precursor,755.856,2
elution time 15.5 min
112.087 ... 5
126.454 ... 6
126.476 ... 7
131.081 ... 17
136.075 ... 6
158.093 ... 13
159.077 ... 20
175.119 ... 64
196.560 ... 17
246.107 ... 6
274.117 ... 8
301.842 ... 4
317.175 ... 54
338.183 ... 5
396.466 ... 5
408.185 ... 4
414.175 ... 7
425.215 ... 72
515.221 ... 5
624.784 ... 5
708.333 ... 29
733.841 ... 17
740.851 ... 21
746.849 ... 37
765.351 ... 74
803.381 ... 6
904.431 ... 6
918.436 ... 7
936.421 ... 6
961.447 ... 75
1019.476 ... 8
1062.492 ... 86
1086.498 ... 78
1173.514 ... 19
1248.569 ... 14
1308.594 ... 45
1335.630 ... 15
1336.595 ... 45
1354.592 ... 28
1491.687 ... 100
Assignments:
* 175.119 = y1
* 338.183 = y2
* 425.215 = y3
* 708.333 = y6
* 765.351 = y7
* 159.077 = b2
* 246.107 = b3
* 803.381 = b8
* 1086.498 = b11
* 1336.595 = b13
* 158.093 = y1-NH3
* 408.185 = y3-NH3
* 904.431 = y8-NH3
* 961.447 = y9-NH3
* 1062.492 = y10-NH3
* 1248.569 = y11-NH3
* 414.175 = b4-H2O
* 515.221 = b5-H2O
* 131.081 = a2
* 1308.594 = a13
* 746.849 = precursor-H2O 2+
* 274.117 = int. SW
* 112.087 = immonium R-NH3
* 136.075 = immonium Y
Candidate peptides:
- SASWTGRGPGESYR (very high)
PTMs: none | Elemental formula: C64H95N21O22 | Monoisotopic mass: 1509.6961 Da | Explained intensity: 70% | Cleavages seen: 7 of 13 | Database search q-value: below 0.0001 | Protein match: beta-galactosidase (SMACR_06980, A0A8S8ZLJ7) | Taxon: Sordaria macrospora

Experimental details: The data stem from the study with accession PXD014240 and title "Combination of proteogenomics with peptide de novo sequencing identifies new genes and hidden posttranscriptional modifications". The sample was obtained from Sordaria macrospora. The sample: strain: R19027 (wild type); genotype: wild type; genome: PRJNA391581; material: mycelium; time: 7 days; medium: BMM liquid medium; method: trypsin digestion, pH 8. Protease for the digest: trypsin.